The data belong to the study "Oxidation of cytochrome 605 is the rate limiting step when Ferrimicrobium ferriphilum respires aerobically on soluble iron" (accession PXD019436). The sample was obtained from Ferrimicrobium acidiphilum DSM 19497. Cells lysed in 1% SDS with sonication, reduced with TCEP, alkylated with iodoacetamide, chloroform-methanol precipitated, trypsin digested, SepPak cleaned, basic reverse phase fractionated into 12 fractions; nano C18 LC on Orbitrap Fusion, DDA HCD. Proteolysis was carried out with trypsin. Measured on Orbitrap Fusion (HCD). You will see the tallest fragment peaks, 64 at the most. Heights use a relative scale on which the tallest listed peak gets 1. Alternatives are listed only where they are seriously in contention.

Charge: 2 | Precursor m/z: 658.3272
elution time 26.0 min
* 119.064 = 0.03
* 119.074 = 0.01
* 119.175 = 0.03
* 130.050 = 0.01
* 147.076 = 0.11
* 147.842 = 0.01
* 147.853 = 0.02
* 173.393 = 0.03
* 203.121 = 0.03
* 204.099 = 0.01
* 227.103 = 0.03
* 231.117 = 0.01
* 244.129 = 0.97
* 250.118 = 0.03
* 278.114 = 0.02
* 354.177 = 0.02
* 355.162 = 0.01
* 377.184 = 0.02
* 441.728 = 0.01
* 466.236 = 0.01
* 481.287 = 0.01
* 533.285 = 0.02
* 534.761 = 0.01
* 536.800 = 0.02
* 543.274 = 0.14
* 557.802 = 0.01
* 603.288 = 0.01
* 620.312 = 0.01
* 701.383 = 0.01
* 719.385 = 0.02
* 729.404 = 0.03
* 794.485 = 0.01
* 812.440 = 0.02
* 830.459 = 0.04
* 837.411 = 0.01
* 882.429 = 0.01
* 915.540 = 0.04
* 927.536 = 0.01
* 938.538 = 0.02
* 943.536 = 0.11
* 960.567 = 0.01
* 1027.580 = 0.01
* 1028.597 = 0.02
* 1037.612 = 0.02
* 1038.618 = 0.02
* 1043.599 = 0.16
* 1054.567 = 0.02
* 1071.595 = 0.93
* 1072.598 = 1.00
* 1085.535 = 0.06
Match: MVPGQTVHVYGQ 0.70
Neutral mass: 1314.640 Da
Fragment annotation: y10^2 = 543.274; y1 = 147.076; y10 = 1085.535; a2 = 203.121; y5 = 603.288; y4 = 466.236; b2 = 231.117; y10-NH3^2 = 534.761; y1-NH3 = 130.050; y2 = 204.099